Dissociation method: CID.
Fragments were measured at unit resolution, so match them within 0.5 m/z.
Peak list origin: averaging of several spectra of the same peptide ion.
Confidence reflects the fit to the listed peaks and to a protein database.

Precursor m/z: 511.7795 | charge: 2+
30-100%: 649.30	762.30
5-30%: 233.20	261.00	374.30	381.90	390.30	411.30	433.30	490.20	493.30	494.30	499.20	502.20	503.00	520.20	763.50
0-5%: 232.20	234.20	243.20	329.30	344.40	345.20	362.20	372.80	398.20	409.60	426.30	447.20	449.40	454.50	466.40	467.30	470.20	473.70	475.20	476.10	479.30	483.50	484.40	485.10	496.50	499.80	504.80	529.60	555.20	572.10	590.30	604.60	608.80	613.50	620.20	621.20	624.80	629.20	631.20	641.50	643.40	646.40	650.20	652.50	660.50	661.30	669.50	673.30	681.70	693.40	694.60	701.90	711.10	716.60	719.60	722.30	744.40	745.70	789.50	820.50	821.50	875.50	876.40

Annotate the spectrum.
362.20: y3 +QSK, 433.30: y4 +A, 520.20: y5 +S, 649.30: y6 +E, 762.30: y7 +L, 875.50: y8 +L, 261.00: b2 +FL, 374.30: b3 +L, 590.30: b5 +ES, 789.50: b7 +AQ, 502.20: y5-H2O, 744.40: y7-H2O, 243.20: b2-H2O, 643.40: b6-H2O, 233.20: a2, 503.00: prec-H2O²⁺, 650.20: y6 isotope

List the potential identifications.
FLLESAQSK
Estimated confidence: confident, 99%
Lower-ranked matches: none in contention

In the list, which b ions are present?
b2, b3, b5 and b7.

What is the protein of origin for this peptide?
Protein kri1 (kri1, Q09799), residues 252 to 260.